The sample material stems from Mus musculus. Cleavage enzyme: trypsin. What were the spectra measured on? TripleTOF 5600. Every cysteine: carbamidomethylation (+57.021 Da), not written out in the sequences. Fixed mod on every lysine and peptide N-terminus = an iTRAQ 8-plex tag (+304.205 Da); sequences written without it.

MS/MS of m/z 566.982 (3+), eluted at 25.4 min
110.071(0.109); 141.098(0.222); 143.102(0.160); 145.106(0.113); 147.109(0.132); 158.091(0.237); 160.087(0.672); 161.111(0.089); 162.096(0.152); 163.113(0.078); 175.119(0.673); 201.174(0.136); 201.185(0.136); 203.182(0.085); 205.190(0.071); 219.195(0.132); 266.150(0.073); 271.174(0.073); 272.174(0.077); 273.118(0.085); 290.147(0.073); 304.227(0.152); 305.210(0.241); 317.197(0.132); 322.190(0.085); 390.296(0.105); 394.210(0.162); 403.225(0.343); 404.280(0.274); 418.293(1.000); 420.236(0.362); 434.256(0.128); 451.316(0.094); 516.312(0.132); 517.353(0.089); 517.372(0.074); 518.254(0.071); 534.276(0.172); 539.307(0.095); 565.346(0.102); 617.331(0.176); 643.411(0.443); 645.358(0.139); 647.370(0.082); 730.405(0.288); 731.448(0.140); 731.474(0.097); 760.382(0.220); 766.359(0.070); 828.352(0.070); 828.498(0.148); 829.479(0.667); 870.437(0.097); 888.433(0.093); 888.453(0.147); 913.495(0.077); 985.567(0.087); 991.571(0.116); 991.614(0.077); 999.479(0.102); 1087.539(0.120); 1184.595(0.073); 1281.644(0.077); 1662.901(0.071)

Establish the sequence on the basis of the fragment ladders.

Taking the precursor at m/z 566.982 with its charge of 3+, we get a neutral mass of 1697.924 Da.

y ladder as read from the C-terminus, with water plus a proton (19.018) as the base:
y1 175.119: +156.101 = R
y2 290.147: +115.028 = D
y3 403.225: +113.078 = L/I
y4 516.312: +113.087 = L/I
y5 645.358: +129.046 = E
y6 760.382: +115.024 = D
y7 888.433: +128.051 = Q
y9 1087.539: +199.106 = a gap that may be A + Q (this step gives no order)
y10 1184.595: +97.056 = P
y11 1281.644: +97.049 = P
MH+ exceeds the last y ion by 417.29, corresponding to L/I with the terminal +304.21

Result: LPP[199.106 Da]QDELLDR, incomplete where a mass is shown. L = Leu or Ile.

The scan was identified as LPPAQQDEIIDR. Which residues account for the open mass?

199.106 Da is AQ, whose residues add up to 199.096.
Whole peptide: calculated 1697.926 Da, measured 1697.924.

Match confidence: 99%
Ion assignments:
y1-NH3 158.091
y1 175.119
int. PPA 266.150
y2-NH3 273.118
y2 290.147
cleaved tag 305.210
a1 390.296
int. PPAQ 394.210
y3 403.225
b1 418.293
y4 516.312
y5 645.358
y6 760.382
y7-H2O 870.437
y7 888.433
y8-NH3 999.479
y9 1087.539
y10 1184.595
y11 1281.644